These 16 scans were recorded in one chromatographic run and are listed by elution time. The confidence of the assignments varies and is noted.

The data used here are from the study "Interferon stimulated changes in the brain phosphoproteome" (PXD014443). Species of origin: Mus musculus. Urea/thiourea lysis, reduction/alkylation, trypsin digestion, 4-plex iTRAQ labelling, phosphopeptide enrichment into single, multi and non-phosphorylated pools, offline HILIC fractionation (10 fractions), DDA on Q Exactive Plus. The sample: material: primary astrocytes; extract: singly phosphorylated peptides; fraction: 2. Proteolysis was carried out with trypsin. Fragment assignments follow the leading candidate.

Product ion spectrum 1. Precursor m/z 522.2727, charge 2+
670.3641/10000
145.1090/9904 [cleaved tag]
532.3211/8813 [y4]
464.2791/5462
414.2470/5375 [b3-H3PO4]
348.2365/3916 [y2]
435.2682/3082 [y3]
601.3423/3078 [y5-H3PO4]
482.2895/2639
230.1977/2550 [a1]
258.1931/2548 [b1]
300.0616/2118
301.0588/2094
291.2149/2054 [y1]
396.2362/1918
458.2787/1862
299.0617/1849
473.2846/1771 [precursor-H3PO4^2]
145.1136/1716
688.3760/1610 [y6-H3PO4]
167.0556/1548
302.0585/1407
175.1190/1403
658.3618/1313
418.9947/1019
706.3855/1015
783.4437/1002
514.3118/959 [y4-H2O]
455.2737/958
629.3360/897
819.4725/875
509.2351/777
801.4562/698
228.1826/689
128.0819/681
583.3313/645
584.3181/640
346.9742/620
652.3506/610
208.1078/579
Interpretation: (itraq4)-ISS(ph)PSGK(itraq4)
P(correct): 0.95
Could also be: none close
Bond coverage: 5 of 6
Order not fixed by the main ion series: S2-S3

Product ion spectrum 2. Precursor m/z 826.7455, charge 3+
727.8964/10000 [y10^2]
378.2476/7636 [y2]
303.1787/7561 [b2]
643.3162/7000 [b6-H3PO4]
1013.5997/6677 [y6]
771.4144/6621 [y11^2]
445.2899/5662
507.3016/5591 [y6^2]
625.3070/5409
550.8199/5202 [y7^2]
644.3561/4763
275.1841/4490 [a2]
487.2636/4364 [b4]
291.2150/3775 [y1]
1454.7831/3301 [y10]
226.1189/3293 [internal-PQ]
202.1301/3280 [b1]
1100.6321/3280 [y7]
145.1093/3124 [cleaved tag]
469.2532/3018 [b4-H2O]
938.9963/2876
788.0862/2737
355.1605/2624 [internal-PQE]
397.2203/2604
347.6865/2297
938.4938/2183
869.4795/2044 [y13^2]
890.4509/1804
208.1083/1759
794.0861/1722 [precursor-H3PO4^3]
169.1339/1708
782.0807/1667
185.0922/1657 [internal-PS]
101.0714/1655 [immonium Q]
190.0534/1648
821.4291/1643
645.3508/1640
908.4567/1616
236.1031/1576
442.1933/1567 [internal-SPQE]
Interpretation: (itraq4)-GTPSSS(ph)PVSPQESPK(itraq4)HESK(itraq4)
P(correct): 0.75
Could also be: (itraq4)-GTPSS(ph)SPVSPQESPK(itraq4)HESK(itraq4) (0.20)

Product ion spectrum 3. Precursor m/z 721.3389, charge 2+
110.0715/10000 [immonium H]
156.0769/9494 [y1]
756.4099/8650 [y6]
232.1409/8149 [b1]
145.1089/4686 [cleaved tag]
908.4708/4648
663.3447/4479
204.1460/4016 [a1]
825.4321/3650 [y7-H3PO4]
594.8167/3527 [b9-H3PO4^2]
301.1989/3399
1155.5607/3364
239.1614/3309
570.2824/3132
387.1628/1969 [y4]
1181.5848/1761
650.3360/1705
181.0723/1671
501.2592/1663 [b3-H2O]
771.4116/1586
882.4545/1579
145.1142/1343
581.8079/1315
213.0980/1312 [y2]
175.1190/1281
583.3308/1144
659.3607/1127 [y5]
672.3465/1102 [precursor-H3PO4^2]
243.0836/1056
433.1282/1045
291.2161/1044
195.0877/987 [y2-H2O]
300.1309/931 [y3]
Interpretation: (itraq4)-SWTS(ph)PK(itraq4)SSGH
P(correct): 0.65
Could also be: (itraq4)-SWT(ph)SPK(itraq4)SSGH (0.30)

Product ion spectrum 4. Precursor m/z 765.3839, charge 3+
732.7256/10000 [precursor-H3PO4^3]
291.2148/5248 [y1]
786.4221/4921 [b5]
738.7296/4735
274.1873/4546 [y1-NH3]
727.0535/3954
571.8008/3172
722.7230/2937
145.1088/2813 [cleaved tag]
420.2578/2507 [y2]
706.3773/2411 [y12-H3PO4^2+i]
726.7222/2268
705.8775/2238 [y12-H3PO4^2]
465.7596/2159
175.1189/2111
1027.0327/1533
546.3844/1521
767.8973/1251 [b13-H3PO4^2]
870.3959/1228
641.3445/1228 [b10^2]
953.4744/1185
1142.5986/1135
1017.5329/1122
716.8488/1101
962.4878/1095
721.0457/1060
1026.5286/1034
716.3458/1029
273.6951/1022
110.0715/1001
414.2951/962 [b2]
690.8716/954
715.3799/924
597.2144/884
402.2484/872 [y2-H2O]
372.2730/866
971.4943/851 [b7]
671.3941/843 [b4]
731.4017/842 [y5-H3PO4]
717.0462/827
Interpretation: (itraq4)-IRQEDGQGPRPSS(ph)IEEK(itraq4)
P(correct): 0.80
Could also be: (itraq4)-IRQEDGQGPRPS(ph)SIEEK(itraq4) (0.20)

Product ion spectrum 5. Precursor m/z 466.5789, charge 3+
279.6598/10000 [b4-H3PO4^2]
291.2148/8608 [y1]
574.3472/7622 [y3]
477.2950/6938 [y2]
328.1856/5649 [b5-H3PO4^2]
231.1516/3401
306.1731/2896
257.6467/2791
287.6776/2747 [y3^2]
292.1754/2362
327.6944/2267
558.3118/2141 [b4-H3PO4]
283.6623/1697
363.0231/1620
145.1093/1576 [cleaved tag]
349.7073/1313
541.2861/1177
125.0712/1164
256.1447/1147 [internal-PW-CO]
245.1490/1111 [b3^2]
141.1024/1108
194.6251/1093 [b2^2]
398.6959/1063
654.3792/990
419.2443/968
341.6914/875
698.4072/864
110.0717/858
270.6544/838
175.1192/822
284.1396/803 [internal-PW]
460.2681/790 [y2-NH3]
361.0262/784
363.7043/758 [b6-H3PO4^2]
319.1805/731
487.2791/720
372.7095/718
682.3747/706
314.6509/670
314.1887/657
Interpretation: (itraq4)-SRTS(ph)PAPWK(itraq4)
P(correct): 0.95
Could also be: none close
Bond coverage: 5 of 8
Order not fixed by the main ion series: S1-R2, S4-A6

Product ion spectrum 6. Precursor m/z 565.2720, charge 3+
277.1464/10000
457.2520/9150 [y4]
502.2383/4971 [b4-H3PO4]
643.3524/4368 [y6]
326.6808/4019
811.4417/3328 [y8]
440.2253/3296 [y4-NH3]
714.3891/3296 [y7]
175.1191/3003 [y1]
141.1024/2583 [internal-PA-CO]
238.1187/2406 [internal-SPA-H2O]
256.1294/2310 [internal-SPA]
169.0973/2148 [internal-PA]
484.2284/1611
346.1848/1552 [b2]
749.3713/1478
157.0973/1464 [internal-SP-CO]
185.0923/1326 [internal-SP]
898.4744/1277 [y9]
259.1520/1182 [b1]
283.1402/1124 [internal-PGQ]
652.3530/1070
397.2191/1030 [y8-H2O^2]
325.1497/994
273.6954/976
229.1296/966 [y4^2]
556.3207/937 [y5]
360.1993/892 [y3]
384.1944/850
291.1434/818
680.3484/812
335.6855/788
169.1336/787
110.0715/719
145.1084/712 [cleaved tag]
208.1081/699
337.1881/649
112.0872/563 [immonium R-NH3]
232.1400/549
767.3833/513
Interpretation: (itraq4)-NSSS(ph)PVSPASVPGQR
P(correct): 0.60
Could also be: (itraq4)-NSS(ph)SPVSPASVPGQR (0.35)

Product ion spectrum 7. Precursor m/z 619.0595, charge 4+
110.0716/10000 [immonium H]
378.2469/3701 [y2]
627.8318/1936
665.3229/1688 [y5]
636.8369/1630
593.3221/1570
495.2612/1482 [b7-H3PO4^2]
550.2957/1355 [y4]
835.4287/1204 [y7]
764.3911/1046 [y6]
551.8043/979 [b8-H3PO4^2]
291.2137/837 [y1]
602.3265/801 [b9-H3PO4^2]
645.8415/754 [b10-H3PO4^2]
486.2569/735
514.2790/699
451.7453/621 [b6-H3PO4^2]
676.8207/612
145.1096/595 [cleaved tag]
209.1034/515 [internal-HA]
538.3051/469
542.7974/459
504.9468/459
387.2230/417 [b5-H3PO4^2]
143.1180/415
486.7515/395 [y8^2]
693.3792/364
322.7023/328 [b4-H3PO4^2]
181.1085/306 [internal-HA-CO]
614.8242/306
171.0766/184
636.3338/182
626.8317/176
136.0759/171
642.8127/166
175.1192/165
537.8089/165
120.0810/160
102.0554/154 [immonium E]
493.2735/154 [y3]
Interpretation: (itraq4)-S(ph)AK(itraq4)SEESLTSLHAVDGDSK(itraq4)
P(correct): 0.55
Could also be: (itraq4)-SAK(itraq4)S(ph)EESLTSLHAVDGDSK(itraq4) (0.45)

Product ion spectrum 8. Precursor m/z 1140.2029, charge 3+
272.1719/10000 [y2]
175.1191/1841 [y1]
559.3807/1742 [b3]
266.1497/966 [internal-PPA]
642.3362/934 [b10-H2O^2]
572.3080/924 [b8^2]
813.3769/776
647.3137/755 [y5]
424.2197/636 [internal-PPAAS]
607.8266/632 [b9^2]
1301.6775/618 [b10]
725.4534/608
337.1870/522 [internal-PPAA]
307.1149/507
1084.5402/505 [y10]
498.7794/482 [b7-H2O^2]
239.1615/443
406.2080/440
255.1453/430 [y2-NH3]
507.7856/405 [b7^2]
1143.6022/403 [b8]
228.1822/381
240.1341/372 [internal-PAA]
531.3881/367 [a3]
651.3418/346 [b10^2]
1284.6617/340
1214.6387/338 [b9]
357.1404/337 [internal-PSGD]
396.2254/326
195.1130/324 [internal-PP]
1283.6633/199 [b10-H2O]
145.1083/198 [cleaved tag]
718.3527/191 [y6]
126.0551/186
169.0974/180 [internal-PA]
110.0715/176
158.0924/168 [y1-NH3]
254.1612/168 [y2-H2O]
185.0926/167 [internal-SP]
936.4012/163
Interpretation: (itraq4)-AAK(itraq4)PC(cam)PTEASPPAASPSGDSS(ph)PPATAPYDPR
P(correct): 0.45
Could also be: (itraq4)-AAK(itraq4)PC(cam)PTEASPPAAS(ph)PSGDSSPPATAPYDPR (0.20); (itraq4)-AAK(itraq4)PC(cam)PTEASPPAASPSGDS(ph)SPPATAPYDPR (0.10); (itraq4)-AAK(itraq4)PC(cam)PTEASPPAASPS(ph)GDSSPPATAPYDPR (0.05)

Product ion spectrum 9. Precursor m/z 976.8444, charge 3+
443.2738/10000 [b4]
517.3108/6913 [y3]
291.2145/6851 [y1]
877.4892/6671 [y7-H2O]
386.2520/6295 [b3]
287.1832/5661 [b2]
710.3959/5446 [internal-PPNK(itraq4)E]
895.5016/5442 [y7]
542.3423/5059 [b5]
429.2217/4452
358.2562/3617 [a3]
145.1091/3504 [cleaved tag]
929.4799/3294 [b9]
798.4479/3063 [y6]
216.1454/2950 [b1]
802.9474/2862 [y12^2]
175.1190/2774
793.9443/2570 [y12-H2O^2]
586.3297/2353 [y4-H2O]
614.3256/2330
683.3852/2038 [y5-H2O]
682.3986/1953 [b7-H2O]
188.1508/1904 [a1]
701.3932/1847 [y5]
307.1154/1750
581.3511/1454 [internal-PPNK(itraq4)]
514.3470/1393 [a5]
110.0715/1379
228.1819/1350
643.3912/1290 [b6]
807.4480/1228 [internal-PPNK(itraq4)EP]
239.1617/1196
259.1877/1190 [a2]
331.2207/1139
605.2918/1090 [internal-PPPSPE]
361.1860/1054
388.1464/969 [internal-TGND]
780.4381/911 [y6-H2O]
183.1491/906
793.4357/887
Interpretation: (itraq4)-AAVGVTGNDITT(ph)PPNK(itraq4)EPPPSPEK(itraq4)
P(correct): 0.70
Could also be: (itraq4)-AAVGVTGNDIT(ph)TPPNK(itraq4)EPPPSPEK(itraq4) (0.25)

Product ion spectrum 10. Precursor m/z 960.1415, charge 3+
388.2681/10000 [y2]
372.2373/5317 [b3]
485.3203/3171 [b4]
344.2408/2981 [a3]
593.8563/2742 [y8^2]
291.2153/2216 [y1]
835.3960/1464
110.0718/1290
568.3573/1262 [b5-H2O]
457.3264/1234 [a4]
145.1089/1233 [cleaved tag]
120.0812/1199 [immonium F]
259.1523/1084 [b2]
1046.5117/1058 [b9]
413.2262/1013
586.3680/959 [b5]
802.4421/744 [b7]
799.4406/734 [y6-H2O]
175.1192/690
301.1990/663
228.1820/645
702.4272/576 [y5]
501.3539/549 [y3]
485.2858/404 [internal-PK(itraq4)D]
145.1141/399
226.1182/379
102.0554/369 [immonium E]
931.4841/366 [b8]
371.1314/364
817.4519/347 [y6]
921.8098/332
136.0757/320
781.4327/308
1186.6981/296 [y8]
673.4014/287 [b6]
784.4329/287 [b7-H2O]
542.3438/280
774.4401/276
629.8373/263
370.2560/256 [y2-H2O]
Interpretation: (itraq4)-GGLLTSEEDSGFSTS(ph)PK(itraq4)DNSLPK(itraq4)
P(correct): 0.60
Could also be: (itraq4)-GGLLTSEEDS(ph)GFSTSPK(itraq4)DNSLPK(itraq4) (0.20); (itraq4)-GGLLTSEEDSGFS(ph)TSPK(itraq4)DNSLPK(itraq4) (0.15); (itraq4)-GGLLTSEEDSGFST(ph)SPK(itraq4)DNSLPK(itraq4) (0.05)

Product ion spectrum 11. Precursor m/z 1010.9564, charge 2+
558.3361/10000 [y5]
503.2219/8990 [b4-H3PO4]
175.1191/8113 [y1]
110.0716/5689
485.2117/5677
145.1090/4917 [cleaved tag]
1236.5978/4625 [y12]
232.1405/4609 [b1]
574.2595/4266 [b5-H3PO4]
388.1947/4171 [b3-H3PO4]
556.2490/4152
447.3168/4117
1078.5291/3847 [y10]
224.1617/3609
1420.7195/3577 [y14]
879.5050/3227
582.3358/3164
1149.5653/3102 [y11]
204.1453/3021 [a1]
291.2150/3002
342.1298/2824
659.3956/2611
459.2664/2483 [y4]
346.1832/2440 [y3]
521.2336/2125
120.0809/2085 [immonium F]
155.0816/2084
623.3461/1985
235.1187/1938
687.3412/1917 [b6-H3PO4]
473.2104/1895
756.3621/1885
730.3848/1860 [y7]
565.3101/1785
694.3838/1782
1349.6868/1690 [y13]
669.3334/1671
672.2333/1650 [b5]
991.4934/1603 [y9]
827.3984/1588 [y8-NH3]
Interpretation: (itraq4)-SSS(ph)DALSASFNGDVLGNR
P(correct): 0.75
Could also be: (itraq4)-SS(ph)SDALSASFNGDVLGNR (0.25)

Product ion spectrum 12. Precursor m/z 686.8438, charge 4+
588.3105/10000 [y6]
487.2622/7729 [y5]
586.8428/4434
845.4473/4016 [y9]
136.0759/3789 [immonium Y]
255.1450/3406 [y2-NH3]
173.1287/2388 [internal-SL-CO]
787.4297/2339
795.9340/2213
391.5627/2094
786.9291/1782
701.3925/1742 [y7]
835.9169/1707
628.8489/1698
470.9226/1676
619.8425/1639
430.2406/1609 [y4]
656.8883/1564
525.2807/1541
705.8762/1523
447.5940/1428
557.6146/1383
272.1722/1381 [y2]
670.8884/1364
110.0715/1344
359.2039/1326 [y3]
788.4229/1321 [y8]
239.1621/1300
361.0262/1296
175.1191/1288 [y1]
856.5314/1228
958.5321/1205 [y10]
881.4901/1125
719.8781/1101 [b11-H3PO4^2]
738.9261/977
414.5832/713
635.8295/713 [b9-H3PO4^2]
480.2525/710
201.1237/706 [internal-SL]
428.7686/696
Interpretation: (itraq4)-K(itraq4)GS(ph)FSGRLS(ph)PAYSLGSLTGASPR
P(correct): 0.65
Could also be: (itraq4)-K(itraq4)GSFS(ph)GRLS(ph)PAYSLGSLTGASPR (0.25); (itraq4)-K(itraq4)GS(ph)FS(ph)GRLSPAYSLGSLTGASPR (0.10)

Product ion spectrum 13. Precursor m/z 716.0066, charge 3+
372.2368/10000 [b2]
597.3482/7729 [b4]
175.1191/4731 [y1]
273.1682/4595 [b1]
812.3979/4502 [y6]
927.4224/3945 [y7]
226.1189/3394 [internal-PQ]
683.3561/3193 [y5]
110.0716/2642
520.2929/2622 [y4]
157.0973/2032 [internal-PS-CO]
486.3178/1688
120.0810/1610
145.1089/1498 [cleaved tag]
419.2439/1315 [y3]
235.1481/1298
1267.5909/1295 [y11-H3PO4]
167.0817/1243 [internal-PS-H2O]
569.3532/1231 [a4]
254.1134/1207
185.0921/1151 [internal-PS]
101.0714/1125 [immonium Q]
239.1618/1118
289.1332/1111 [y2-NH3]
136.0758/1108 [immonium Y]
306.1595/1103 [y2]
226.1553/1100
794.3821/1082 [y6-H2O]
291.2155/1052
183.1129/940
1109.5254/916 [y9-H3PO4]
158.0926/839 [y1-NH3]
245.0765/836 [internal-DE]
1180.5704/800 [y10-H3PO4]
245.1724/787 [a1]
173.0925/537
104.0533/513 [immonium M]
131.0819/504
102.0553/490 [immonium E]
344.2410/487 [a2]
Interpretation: (itraq4)-QVPQPSSAS(ph)LDEYTLMR
P(correct): 0.80
Could also be: (itraq4)-QVPQPSS(ph)ASLDEYTLMR (0.10)

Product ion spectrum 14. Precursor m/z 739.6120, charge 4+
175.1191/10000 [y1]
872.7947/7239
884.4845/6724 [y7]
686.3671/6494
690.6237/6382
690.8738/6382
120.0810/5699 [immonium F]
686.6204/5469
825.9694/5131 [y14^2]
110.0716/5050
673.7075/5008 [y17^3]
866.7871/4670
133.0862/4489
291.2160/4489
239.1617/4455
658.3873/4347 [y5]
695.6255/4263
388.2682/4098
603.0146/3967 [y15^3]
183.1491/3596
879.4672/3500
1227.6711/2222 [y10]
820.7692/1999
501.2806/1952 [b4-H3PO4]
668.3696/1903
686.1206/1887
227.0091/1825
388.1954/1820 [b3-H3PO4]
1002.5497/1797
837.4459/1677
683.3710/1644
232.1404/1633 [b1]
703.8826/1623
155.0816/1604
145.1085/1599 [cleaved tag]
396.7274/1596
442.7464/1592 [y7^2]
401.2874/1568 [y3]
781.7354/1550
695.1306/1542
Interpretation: (itraq4)-SS(ph)SLGNS(ph)PDRGPLRPFVPEQELLR
P(correct): 0.45
Could also be: (itraq4)-SSS(ph)LGNS(ph)PDRGPLRPFVPEQELLR (0.40)

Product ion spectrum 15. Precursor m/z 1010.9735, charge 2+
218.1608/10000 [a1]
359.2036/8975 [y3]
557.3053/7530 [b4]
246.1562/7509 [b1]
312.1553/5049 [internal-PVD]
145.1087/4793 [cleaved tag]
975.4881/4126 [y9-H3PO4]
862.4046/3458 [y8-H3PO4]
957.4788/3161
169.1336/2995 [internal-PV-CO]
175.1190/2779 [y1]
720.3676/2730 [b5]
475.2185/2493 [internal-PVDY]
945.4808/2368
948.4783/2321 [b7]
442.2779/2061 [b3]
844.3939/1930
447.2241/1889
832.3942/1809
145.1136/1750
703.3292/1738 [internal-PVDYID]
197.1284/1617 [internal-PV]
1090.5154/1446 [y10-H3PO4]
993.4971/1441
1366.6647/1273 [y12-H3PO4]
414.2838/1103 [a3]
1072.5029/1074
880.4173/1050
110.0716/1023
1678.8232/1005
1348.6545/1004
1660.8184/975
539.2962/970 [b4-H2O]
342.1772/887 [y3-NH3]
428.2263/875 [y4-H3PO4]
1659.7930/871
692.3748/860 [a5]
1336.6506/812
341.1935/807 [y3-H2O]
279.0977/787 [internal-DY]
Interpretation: (itraq4)-TPVDYIDLPYSSS(ph)PSR
P(correct): 0.95
Could also be: none close
Bond coverage: 7 of 15
Order not fixed by the main ion series: P2-V3, I6-D7, L8-S13, P14-S15

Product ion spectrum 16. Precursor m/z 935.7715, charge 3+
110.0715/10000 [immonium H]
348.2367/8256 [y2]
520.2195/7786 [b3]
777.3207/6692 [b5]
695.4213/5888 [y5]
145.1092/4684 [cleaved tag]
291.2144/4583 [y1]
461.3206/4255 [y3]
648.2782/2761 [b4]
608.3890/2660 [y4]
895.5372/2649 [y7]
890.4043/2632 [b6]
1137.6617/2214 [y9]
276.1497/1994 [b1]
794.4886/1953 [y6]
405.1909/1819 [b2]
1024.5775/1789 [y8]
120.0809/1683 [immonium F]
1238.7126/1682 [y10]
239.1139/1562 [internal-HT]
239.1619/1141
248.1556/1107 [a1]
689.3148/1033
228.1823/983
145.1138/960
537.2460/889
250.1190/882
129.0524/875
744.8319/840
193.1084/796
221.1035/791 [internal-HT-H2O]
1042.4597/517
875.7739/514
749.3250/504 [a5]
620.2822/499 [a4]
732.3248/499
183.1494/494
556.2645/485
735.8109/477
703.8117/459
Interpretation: (itraq4)-MEDQELM(ox)S(ph)PEHTLETVSFLGK(itraq4)
P(correct): 0.99
Could also be: none close
Bond coverage: 16 of 20
Order not fixed by the main ion series: M7-H11